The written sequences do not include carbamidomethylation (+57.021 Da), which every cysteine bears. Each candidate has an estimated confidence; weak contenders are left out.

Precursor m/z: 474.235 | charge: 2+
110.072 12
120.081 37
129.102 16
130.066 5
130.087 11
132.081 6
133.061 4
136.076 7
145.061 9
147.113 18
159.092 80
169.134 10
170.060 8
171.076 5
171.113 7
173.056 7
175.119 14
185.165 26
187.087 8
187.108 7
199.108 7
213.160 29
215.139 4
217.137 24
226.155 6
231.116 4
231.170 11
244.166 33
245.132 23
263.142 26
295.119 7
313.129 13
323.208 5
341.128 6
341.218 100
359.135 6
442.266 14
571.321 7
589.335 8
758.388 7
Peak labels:
341.218,y(3)
159.092,immonium W
120.081,immonium F
244.166,y(2)
147.113,y(1)
129.102,y(1)-H2O
442.266,y(4)
130.087,y(1)-NH3
145.061,a(2)
589.335,y(5)
571.321,y(5)-H2O
758.388,y(6)-NH3
173.056,b(2)
199.108,internal TP
171.113,internal TP-CO
226.155,y(2)-H2O
341.128,b(3)-H2O
359.135,b(3)
323.208,y(3)-H2O
Candidate peptides:
1. N(+0.98)GWFTPPK, probability 0.98
Mods: deamidation on N1 | Chemical formula: C46H62N10O12 | Calculated mass: 946.4549 Da | Measured neutral mass: 946.455 Da | Residues whose order the peaks leave open: N1-G2

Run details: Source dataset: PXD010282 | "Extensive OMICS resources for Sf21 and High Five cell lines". Species listed for the study: Spodoptera frugiperda and Trichoplusia ni. Sample details: strain: Sf21; material: cells; extract: tryptic peptides, high pH reversed-phase prefractionated; method: MaxQuant Andromeda peak list, HCD FTMS. Peptides were generated by digestion with trypsin. These are deconvoluted peaks, so an ion of higher charge, the precursor included, can appear at its 1+ m/z.